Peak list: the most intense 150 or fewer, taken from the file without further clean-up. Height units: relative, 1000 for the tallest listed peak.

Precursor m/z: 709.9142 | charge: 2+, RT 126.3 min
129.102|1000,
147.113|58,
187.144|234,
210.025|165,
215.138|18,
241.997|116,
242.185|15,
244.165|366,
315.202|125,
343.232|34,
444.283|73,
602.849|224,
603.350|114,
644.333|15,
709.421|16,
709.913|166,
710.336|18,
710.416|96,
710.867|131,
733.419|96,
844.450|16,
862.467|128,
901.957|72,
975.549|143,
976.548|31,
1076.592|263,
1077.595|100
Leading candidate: TLKTIEGTFIAPK [confident, 99%]
Modifications: none; Molecular formula: C66H111N15O19; Intensity explained: 86%; Backbone bonds with an ion: 8 of 12; From protein: 6,7-dimethyl-8-ribityllumazine synthase (ribH, Q88QH6); Location: 2-14; Species: Pseudomonas putida
Explained peaks:
129.102 → y1-18
244.165 → y2
1076.592 → y10
187.144 → a2
602.849 → y11^2
709.913 → p^2
975.549 → y9
862.467 → y8
315.202 → y3
603.350 → y11^2 13C
1077.595 → y10 13C
710.416 → p^2 13C
733.419 → y7
444.283 → b4
147.113 → y1
343.232 → b3
976.548 → y9 13C
215.138 → b2
844.450 → y8-18
242.185 → int(LK)

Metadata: The material is from Pseudomonas putida KT2440. The enzyme used for digestion was trypsin. Analysis was carried out on LTQ Orbitrap XL.